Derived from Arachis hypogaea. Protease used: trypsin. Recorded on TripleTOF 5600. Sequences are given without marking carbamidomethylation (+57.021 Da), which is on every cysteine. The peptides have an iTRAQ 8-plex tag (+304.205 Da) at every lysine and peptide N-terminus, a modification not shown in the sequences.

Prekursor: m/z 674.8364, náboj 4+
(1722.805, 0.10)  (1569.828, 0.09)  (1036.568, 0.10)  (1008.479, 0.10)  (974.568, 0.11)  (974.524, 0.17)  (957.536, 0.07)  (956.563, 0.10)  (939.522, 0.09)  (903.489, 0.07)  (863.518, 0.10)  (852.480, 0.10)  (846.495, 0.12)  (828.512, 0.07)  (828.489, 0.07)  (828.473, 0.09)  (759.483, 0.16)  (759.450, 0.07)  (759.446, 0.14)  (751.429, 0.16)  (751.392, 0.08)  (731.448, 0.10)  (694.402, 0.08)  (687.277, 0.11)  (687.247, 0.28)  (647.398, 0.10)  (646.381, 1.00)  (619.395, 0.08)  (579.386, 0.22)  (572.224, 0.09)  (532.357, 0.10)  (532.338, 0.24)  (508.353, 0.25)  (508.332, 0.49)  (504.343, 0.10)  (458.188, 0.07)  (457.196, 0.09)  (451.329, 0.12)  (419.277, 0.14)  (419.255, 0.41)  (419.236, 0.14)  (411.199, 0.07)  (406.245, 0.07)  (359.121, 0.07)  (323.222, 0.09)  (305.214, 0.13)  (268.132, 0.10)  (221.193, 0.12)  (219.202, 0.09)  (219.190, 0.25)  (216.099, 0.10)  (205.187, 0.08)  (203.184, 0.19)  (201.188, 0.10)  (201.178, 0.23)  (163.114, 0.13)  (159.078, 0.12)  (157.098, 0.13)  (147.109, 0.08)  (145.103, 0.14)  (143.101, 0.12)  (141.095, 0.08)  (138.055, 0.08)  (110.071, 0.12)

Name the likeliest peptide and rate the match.
NLNISQPSGSQDDPSTGN[+0.9840]AGK, very high, 99%

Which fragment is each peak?
646.381,b3
508.332,y2
419.255,b1
532.338,b2
579.386,y3
751.429,y5
305.214,cleaved tag
846.495,b5
974.568,b6
1036.568,y8
504.343,a2
1722.805,y15
852.480,y6
956.563,b6-18
939.522,y7
694.402,y4
359.121,int(QDD)
458.188,int(PSTGN[+0.9840])
957.536,b6-17
828.489,b5-18

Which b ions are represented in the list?
b1, b2, b3, b5 and b6.

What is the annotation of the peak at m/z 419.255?
m/z 419.255 is b1: the first residue (N), charge 1+.